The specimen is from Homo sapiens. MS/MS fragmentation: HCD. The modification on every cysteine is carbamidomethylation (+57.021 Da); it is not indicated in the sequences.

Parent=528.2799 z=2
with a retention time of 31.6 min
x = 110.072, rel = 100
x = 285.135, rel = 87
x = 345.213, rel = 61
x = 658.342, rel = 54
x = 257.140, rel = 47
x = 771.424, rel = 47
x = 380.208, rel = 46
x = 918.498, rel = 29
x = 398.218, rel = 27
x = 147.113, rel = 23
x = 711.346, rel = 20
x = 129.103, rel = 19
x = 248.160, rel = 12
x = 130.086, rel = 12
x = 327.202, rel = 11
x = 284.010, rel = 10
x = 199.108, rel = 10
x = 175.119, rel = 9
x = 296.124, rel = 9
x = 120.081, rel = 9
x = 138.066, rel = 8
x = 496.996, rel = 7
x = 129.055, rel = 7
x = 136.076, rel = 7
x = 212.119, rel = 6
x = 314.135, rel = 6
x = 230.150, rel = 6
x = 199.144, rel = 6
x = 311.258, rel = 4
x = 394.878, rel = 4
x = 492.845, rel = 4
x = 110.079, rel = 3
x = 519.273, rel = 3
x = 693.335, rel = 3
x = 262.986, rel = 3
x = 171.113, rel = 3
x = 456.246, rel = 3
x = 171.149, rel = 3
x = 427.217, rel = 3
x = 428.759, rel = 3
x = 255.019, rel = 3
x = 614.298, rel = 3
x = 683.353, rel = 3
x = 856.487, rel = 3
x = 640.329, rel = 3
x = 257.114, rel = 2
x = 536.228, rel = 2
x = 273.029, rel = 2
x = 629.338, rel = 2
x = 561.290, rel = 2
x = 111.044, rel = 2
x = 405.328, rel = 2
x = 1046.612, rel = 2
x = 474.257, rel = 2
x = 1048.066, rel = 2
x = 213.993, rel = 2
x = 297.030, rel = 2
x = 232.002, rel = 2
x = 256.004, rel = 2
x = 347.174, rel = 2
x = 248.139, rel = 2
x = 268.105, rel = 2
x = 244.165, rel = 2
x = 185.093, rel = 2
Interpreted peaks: 147.113: y1 +K | 248.160: y2 +T | 345.213: y3 +P | 474.257: y4 +E | 561.290: y5 +S | 658.342: y6 +P | 771.424: y7 +L | 918.498: y8 +F | 285.135: b2 +HF | 398.218: b3 +L | 248.139: b4²⁺ +P | 711.346: b6 +SE | 129.103: y1-H2O | 130.086: y1-NH3 | 230.150: y2-H2O | 327.202: y3-H2O | 456.246: y4-H2O | 640.329: y6-H2O | 380.208: b3-H2O | 693.335: b6-H2O | 347.174: b6-H2O²⁺ | 257.140: a2 | 683.353: a6 | 519.273: parent-H2O²⁺ | 171.113: PT-CO internal | 185.093: PS internal | 199.108: PT internal | 296.124: PSE-H2O internal | 314.135: PSE internal | 427.217: LPSE internal | 110.072: immonium H | 120.081: immonium F
First choice: HFLPSEPTK
How sure: 0.99
Elemental formula: C49H74N12O14; Error: +0.5 ppm; Cleavages seen: 8 of 8; Protein match: Polyhomeotic-like protein 2 (PHC2, Q8IXK0); Location: 785-793; Protein's organism: Homo sapiens; Stretches of unproven order: none